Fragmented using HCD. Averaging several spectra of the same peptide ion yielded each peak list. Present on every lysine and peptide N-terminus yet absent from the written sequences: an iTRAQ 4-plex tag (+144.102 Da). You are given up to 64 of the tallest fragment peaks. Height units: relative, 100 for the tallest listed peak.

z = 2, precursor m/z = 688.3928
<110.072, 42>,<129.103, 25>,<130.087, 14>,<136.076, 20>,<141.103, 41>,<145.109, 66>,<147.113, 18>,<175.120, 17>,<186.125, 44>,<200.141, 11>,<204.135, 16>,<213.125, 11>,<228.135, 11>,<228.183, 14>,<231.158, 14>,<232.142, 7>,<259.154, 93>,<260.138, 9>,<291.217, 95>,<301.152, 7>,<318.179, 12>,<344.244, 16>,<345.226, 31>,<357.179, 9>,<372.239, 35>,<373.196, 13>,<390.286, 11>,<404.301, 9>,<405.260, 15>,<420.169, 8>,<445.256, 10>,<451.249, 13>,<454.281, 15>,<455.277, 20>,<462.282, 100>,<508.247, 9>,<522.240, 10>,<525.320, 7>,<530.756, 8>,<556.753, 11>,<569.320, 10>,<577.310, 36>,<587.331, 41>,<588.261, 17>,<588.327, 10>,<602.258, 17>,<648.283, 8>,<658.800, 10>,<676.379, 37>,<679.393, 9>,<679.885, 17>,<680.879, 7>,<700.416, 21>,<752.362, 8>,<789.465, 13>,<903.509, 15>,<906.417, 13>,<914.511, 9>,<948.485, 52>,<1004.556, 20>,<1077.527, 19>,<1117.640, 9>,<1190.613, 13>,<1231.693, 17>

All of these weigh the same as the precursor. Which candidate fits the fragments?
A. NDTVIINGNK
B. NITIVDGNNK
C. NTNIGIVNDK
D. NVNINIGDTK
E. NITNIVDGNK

The answer is NITNIVDGNK, option E. The counts of b and y ions that match are 6 for A, 7 for B, 5 for C, 3 for D and 14 for E.

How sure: confident
Annotated peaks: 291.217: y1 +K, 405.260: y2 +N, 462.282: y3 +G, 577.310: y4 +D, 676.379: y5 +V, 789.465: y6 +I, 903.509: y7 +N, 1004.556: y8 +T, 1117.640: y9 +I, 259.154: b1 +N, 372.239: b2 +I, 587.331: b4 +TN, 700.416: b5 +I, 914.511: b7 +VD, 445.256: y3-NH3, 455.277: b3-H2O, 569.320: b4-H2O, 231.158: a1, 344.244: a2, 679.393: precursor-H2O^2+, 679.885: precursor-NH3^2+, 200.141: int. NI-CO, 228.135: int. NI, 145.109: tag ion, 588.327: b4 M+1